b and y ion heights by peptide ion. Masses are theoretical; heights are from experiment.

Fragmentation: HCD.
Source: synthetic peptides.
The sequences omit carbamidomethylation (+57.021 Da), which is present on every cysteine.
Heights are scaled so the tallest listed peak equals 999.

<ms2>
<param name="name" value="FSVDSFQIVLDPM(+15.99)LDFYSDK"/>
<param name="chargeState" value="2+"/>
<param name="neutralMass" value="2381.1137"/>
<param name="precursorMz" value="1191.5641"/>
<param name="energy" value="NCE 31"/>
<mz_values>147.113 235.108 262.140 349.172 449.203 512.235 536.235 659.304 683.304 774.330 811.362 887.415 924.446 1023.515 1131.503 1246.530 1359.614 1458.682 1571.766 1699.825</mz_values>
<intensity_values>54 179 46 181 191 183 115 332 52 135 177 101 152 88 999 381 384 386 152 49</intensity_values>
<assignment>"y1+" "b2+" "y2+" "y3+" "b4+" "y4+" "b5+" "y5+" "b6+" "y6+" "b7+" "y7+" "b8+" "b9+" "y9+" "y10+" "y11+" "y12+" "y13+" "y14+"</assignment>
</ms2>

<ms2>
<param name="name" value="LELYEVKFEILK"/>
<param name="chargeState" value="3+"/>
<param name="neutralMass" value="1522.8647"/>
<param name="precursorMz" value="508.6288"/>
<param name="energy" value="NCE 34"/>
<mz_values>147.113 187.144 243.134 260.197 356.218 373.281 389.247 438.781 502.324 503.303 576.303 584.834 641.376 649.392 705.898 777.487 876.555 1005.598 1022.556 1151.598 1168.661 1264.682</mz_values>
<intensity_values>576 19 999 328 69 136 64 122 103 155 34 691 672 407 417 385 325 318 96 73 166 27</intensity_values>
<assignment>"y1+" "y3++" "b2+" "y2+" "b3+" "y3+" "y6++" "y7++" "y4+" "y8++" "b9++" "y9++" "y10++" "y5+" "y11++" "y6+" "y7+" "y8+" "b8+" "b9+" "y9+" "b10+"</assignment>
</ms2>

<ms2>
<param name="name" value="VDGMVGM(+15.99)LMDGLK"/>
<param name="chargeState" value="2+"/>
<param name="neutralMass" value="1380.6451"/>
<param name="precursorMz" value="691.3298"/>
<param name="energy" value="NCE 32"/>
<mz_values>147.113 215.103 260.197 272.124 317.218 403.165 432.245 490.251 502.233 555.771 563.286 584.282 676.370 823.405 880.427 979.495 1110.536 1167.557 1282.584</mz_values>
<intensity_values>159 170 39 636 197 307 181 67 30 30 137 28 142 92 999 505 43 164 107</intensity_values>
<assignment>"y1+" "b2+" "y2+" "b3+" "y3+" "b4+" "y4+" "y9++" "b5+" "y10++" "y5+" "y11++" "y6+" "y7+" "y8+" "y9+" "y10+" "y11+" "y12+"</assignment>
</ms2>

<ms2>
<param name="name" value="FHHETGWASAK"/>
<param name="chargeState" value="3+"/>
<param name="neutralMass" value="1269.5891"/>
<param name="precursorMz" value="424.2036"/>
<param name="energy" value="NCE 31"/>
<mz_values>147.113 218.150 276.122 285.135 305.182 326.646 355.156 376.219 422.194 448.196 483.714 493.738 551.236 562.268 619.320 709.305 720.367 849.410 966.422</mz_values>
<intensity_values>512 293 89 333 564 175 66 999 479 183 121 133 148 424 400 188 115 115 60</intensity_values>
<assignment>"y1+" "y2+" "b4++" "b2+" "y3+" "b5++" "b6++" "y4+" "b3+" "b7++" "b8++" "y9++" "b4+" "y10++" "y6+" "b6+" "y7+" "y8+" "b8+"</assignment>
</ms2>

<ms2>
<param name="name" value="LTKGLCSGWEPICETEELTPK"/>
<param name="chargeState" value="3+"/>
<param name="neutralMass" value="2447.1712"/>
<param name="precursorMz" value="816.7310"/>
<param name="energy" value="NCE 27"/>
<mz_values>147.113 215.139 244.166 294.174 345.213 409.215 409.219 458.297 513.340 553.755 566.776 587.340 615.303 658.824 671.845 673.370 716.383 723.345 817.424 817.430 946.473 1003.503 1106.503 1132.546 1219.588 1316.640 1342.682</mz_values>
<intensity_values>32 18 90 21 57 10 10 12 30 47 52 18 58 313 21 27 29 18 999 999 68 62 149 155 31 147 30</intensity_values>
<assignment>"y1+" "b2+" "y2+" "y5++" "y3+" "b8++" "y7++" "y4+" "b5+" "y9++" "b10++" "y5+" "b11++" "y11++" "b12++" "b6+" "y6+" "y12++" "b8+" "y7+" "y8+" "b9+" "y9+" "b10+" "y10+" "y11+" "b12+"</assignment>
</ms2>

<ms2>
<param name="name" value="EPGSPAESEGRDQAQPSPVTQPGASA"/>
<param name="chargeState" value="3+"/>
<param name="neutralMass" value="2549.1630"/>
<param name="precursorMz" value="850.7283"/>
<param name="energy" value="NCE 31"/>
<mz_values>177.087 248.124 305.146 371.156 402.198 530.257 770.337 862.380 960.440 1010.964 1074.993 1411.608 1539.667</mz_values>
<intensity_values>102 13 16 16 999 20 95 121 56 50 89 16 49</intensity_values>
<assignment>"y2+" "y3+" "y4+" "b4+" "y5+" "y6+" "b15++" "b17++" "b19++" "b20++" "b21++" "b14+" "b15+"</assignment>
</ms2>

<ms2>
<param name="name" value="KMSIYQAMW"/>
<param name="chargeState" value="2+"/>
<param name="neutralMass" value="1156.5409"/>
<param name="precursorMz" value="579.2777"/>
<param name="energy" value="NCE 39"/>
<mz_values>205.097 260.143 312.165 336.138 347.175 376.194 460.259 623.322 751.381 822.418</mz_values>
<intensity_values>999 40 14 126 46 11 122 124 82 116</intensity_values>
<assignment>"y1+" "b2+" "b5++" "y2+" "b3+" "b6++" "b4+" "b5+" "b6+" "b7+"</assignment>
</ms2>

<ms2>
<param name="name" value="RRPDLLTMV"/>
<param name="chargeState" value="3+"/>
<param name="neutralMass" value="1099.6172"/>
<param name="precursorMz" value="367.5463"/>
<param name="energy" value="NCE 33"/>
<mz_values>118.086 263.148 319.690 376.232 426.756 638.373 751.457</mz_values>
<intensity_values>265 999 288 231 194 40 45</intensity_values>
<assignment>"y1+" "b4++" "b5++" "b6++" "b7++" "b5+" "b6+"</assignment>
</ms2>

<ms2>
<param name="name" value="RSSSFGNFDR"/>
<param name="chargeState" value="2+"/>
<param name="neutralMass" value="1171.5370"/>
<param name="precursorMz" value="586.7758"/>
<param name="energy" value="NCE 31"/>
<mz_values>175.119 244.140 290.146 331.172 418.204 437.214 442.206 551.257 565.273 608.279 622.294 736.337 755.347 842.379 883.406 929.411 998.433 1016.443</mz_values>
<intensity_values>999 14 29 30 56 12 13 14 133 62 95 189 41 47 92 142 904 385</intensity_values>
<assignment>"y1+" "b2+" "y2+" "b3+" "b4+" "y3+" "b8++" "y4+" "b5+" "y5+" "b6+" "b7+" "y6+" "y7+" "b8+" "y8+" "b9+" "y9+"</assignment>
</ms2>